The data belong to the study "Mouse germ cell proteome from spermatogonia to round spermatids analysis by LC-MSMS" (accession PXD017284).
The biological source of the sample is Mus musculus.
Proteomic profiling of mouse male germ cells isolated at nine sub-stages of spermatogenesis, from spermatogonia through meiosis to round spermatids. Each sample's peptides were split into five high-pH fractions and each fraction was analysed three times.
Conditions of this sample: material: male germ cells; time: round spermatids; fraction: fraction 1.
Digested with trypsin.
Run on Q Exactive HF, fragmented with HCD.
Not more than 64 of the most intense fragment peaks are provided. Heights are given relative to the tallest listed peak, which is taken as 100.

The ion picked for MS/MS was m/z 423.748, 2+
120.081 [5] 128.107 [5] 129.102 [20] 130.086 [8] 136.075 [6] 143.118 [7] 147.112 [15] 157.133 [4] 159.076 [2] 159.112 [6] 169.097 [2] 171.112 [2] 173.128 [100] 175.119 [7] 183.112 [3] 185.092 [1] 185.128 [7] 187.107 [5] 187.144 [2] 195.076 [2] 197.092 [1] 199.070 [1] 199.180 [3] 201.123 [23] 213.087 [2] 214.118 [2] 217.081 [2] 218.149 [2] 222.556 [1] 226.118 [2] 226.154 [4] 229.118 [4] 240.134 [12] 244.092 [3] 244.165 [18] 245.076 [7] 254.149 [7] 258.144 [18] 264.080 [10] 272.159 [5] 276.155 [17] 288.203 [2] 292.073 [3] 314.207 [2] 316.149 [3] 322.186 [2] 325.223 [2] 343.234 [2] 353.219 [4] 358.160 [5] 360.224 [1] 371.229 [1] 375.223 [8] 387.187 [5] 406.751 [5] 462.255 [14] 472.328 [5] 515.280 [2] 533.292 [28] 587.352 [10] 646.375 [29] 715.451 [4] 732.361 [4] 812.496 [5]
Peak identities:
m/z 147.112: y1 +K
m/z 276.155: y2 +E
m/z 375.223: y3 +V
m/z 462.255: y4 +S
m/z 533.292: y5 +A
m/z 646.375: y6 +I
m/z 201.123: b2 +SL
m/z 314.207: b3 +I
m/z 129.102: y1-H2O
m/z 130.086: y1-NH3
m/z 258.144: y2-H2O
m/z 515.280: y5-H2O
m/z 371.229: y7-H2O++
m/z 183.112: b2-H2O
m/z 173.128: a2
m/z 157.133: IA-CO internal
m/z 159.076: AS internal
m/z 159.112: SV-CO internal
m/z 169.097: SV-H2O internal
m/z 185.128: IA internal
m/z 187.107: SV internal
m/z 229.118: VE internal
m/z 254.149: IAS-H2O internal
m/z 272.159: IAS internal
m/z 316.149: SVE internal
m/z 387.187: ASVE internal
Candidate: SLIASVEK (very high)
Calculated mass: 845.4858 Da
Share of listed intensity explained: 68%
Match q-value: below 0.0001
Measured neutral mass: 845.481 Da